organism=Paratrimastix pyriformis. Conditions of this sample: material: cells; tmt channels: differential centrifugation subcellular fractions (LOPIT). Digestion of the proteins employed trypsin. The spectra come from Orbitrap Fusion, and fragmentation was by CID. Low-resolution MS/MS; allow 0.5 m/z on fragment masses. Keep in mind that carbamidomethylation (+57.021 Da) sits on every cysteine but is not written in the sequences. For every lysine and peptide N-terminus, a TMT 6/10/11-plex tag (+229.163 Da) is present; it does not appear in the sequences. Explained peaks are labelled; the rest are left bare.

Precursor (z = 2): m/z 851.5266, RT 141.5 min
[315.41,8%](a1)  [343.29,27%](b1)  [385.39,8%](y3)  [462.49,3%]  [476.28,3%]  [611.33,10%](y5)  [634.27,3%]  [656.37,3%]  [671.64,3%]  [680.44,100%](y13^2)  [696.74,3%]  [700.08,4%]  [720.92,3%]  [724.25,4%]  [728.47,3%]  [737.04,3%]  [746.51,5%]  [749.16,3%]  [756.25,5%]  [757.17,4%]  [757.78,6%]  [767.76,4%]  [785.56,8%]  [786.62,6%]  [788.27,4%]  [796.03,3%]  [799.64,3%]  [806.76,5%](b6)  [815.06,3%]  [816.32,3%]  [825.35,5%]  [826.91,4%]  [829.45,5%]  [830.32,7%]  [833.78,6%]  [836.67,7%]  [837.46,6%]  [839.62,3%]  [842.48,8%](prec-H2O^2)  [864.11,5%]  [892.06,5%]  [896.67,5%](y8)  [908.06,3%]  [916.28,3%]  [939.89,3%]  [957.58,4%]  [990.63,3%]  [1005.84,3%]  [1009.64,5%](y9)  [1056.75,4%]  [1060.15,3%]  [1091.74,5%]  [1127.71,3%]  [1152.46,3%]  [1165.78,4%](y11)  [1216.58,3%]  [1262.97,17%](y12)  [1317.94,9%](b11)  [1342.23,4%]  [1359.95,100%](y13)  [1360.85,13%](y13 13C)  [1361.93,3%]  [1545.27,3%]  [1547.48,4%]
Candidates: {"LPPGVLATLPEPLR": 0.99}
Modified residues: only the fixed ones | Formula: C77[13C]4H137N18[15N]O20 | Intensity explained: 62% | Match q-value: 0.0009 | Source protein: Uncharacterized protein (PAPYR_3617, A0ABQ8UM23) | Position in protein: 283-296 | Protein's organism: Paratrimastix pyriformis | Neutral mass: 1701.039 Da